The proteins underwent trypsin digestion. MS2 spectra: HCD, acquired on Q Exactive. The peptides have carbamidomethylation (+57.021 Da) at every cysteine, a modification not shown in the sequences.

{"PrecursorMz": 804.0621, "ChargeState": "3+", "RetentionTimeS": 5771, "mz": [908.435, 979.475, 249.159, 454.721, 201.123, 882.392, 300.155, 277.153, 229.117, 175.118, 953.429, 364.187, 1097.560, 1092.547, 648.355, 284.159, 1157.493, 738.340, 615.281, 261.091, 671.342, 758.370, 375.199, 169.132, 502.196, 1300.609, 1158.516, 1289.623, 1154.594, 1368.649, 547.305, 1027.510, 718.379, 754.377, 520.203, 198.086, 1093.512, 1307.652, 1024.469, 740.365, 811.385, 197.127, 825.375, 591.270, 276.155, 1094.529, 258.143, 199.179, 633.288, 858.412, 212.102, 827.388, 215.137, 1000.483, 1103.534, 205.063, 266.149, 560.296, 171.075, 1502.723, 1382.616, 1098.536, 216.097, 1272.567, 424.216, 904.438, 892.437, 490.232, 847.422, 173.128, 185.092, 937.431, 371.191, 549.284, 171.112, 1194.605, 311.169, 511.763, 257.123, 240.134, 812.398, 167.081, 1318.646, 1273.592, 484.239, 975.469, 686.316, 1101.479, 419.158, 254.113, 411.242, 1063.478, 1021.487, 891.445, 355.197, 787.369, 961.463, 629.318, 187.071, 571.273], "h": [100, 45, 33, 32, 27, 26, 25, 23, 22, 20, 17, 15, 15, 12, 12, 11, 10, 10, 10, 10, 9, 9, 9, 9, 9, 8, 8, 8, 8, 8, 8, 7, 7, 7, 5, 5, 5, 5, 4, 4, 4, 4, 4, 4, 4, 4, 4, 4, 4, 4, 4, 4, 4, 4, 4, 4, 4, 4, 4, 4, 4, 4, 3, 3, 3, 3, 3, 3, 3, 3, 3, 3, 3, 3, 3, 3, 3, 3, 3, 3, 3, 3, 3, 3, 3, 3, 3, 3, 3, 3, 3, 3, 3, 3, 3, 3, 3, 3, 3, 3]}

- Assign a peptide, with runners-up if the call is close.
  DIAITSDKPAAAVGM[Oxidation]AGSFTDAER 90%

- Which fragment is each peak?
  [(175.118, "y1"), (375.199, "y3"), (490.232, "y4"), (591.270, "y5"), (738.340, "y6"), (825.375, "y7"), (882.392, "y8"), (953.429, "y9"), (1157.493, "y11"), (229.117, "b2"), (300.155, "b3"), (1154.594, "b12"), (1502.723, "y16-CH4SO"), (201.123, "a2"), (198.086, "int(AGS-H2O)"), (216.097, "int(AGS)"), (240.134, "int(PAA)"), (311.169, "int(PAAA)")]

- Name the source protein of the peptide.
  Kinesin-1 heavy chain (Kif5b, Q61768), residues 395 to 418.

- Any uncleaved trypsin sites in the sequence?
  There are none.

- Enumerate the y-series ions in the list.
  y1, y3, y4, y5, y6, y7, y8, y9 and y11.